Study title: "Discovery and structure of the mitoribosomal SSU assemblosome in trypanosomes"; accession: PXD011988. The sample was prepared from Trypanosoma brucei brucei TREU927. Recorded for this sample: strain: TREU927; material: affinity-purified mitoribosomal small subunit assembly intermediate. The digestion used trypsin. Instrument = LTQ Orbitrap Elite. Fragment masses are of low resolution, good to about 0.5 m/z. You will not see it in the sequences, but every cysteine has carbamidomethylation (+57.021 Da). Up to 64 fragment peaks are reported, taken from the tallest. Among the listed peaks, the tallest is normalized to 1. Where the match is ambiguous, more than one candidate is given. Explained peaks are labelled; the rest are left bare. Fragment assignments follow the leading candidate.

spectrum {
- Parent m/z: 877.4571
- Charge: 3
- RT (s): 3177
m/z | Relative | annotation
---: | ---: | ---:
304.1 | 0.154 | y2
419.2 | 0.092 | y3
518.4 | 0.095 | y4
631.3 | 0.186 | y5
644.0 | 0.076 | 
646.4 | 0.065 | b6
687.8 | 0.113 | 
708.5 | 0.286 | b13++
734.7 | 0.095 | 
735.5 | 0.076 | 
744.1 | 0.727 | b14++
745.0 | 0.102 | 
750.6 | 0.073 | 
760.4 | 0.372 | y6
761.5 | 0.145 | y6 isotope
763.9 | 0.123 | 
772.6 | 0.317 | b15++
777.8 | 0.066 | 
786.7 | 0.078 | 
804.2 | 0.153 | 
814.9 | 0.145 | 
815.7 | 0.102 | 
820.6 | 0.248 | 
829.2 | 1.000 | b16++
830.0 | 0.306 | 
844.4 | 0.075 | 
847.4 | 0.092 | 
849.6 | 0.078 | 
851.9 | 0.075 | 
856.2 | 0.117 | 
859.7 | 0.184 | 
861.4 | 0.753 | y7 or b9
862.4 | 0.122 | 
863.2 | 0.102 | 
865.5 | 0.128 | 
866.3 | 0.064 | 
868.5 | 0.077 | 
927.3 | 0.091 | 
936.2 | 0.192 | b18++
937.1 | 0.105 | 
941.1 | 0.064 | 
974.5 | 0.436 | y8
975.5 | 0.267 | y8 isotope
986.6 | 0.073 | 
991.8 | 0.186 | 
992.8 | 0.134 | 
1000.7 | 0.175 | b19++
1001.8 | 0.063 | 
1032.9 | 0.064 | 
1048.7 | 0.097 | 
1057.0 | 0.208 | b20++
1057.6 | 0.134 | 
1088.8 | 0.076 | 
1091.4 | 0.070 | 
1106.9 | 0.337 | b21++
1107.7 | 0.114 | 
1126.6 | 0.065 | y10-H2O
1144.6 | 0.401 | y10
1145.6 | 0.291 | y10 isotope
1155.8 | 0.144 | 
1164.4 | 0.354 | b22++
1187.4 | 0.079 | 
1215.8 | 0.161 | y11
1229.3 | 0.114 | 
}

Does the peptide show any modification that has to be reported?
No, there is none to report.

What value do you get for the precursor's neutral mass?
The expression (m/z − 1.00728) × 3 evaluates to 2629.349 Da.

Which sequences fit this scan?
LKGPHISAGYYNNAGLLTELVDER
Estimated confidence: firm

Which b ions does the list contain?
b6, b13, b14, b15, b16, b18, b19, b20, b21 and b22.